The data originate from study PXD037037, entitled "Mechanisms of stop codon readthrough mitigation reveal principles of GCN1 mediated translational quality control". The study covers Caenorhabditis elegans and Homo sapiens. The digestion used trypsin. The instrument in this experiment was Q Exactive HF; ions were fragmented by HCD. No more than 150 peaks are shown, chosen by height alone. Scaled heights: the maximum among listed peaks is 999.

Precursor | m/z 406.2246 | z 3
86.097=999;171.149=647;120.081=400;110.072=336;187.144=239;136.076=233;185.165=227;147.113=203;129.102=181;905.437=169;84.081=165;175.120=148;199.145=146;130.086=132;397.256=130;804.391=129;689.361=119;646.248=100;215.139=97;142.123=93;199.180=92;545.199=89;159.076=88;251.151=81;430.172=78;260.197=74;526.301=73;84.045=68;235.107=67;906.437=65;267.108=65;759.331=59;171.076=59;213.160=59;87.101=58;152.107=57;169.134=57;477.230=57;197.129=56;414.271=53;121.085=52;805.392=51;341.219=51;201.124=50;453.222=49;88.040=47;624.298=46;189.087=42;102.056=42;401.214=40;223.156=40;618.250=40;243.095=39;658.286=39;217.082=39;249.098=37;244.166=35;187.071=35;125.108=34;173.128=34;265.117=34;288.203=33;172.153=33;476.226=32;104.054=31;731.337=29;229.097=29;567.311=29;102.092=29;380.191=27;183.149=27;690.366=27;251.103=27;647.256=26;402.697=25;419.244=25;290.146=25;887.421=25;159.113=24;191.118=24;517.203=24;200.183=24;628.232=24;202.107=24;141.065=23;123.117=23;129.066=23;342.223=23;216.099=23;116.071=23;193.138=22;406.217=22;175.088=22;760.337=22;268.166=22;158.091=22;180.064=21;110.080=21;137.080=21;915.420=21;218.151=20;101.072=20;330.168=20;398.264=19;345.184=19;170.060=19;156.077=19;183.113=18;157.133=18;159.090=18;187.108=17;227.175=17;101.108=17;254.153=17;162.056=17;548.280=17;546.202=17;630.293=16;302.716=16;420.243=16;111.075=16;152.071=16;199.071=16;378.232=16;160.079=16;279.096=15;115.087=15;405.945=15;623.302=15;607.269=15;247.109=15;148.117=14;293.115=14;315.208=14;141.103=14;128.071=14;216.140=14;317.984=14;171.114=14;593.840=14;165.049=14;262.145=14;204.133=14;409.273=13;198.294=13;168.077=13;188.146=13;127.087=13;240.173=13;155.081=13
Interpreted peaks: 147.113 = y1, 260.197 = y2, 397.256 = y3, 526.301 = y4, 689.361 = y5, 345.184 = y5^2, 804.391 = y6, 402.697 = y6^2, 905.437 = y7, 453.222 = y7^2, 199.145 = b2, 129.102 = y1-H2O, 130.086 = y1-NH3, 887.421 = y7-H2O, 171.149 = a2, 185.165 = int VL-CO, 187.144 = int LT-CO, 189.087 = int TD-CO, 197.129 = int LT-H2O, 199.071 = int TD-H2O, 213.160 = int VL, 215.139 = int LT, 217.082 = int TD, 223.156 = int HI-CO, 249.098 = int EH-H2O, 251.103 = int DY-CO, 251.151 = int HI, 265.117 = int YE-CO, 267.108 = int EH, 279.096 = int DY, 293.115 = int YE, 330.168 = int LTD, 380.191 = int EHI, 430.172 = int YEH, 545.199 = int DYEH, 84.045 = imm. E-H2O, 84.081 = imm. K-NH3, 86.097 = imm. L/I, 88.040 = imm. D, 101.108 = imm. K, 102.056 = imm. E, 110.072 = imm. H, 136.076 = imm. Y, 87.101 = imm. L/I isotope, 111.075 = imm. H isotope, 137.080 = imm. Y isotope, 148.117 = y1 isotope, 172.153 = a2 isotope, 188.146 = int LT-CO isotope, 216.140 = int LT isotope, 546.202 = int DYEH isotope, 690.366 = y5 isotope, 805.392 = y6 isotope, 906.437 = y7 isotope
Possible identities:
1. VVLTDYEHIK [almost certain, 99%]
PTMs: none
Calculated monoisotopic mass: 1215.6499 Da
Precursor error: +1.7 ppm
Bonds covered: 8 of 9
Neutral mass: 1215.652 Da
Residues whose order the peaks leave open: none